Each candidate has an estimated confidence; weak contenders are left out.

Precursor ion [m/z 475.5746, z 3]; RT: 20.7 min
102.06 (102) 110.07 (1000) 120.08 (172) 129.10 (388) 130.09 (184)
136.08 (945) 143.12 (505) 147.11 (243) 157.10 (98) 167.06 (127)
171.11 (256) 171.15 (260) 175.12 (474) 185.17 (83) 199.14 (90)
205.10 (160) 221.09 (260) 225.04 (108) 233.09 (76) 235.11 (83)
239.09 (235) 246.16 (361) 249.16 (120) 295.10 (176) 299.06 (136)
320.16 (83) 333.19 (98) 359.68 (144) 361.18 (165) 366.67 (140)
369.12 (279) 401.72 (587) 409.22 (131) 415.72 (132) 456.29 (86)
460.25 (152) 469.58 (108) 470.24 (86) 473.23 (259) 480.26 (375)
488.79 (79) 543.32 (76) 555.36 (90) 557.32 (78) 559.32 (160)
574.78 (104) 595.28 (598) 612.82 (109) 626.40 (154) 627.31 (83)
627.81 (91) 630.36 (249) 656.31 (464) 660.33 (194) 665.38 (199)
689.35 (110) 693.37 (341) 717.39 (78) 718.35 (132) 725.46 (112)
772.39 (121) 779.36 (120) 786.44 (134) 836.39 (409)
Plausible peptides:
#1 LYRPYHDAYAR - firm
Theoretical neutral mass: 1423.6997 Da
Share of listed intensity explained: 42%
From protein: N-formylglutamate amidohydrolase (Pden_2277, A1B4C5)
Protein's organism: Paracoccus denitrificans
Observed mass: 1423.702 Da
Residues whose order the peaks leave open: R3-Y5
Peak assignments: {"175.12": "y1", "246.16": "y2", "409.22": "y3", "480.26": "y4", "595.28": "y5", "366.67": "y6^2", "574.78": "y9^2", "656.31": "y10^2", "693.37": "b5", "415.72": "b6^2", "473.23": "b7^2", "249.16": "a2", "665.38": "a5", "235.11": "int(AY)", "110.07": "immonium H", "136.08": "immonium Y"}
Apparently also in the isolation window: YGVAVGQAGK (2+), giving y1 147.11, b2 221.09, y5 460.25, y6 559.32, y7 630.36, y9 786.44

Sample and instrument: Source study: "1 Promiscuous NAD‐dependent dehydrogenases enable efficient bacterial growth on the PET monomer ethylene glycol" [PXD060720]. The biological source of the sample is Paracoccus denitrificans SD1. Conditions of this sample: material: cells. The sample was digested using trypsin. Fragment spectra were generated by HCD and measured on Orbitrap Exploris 480.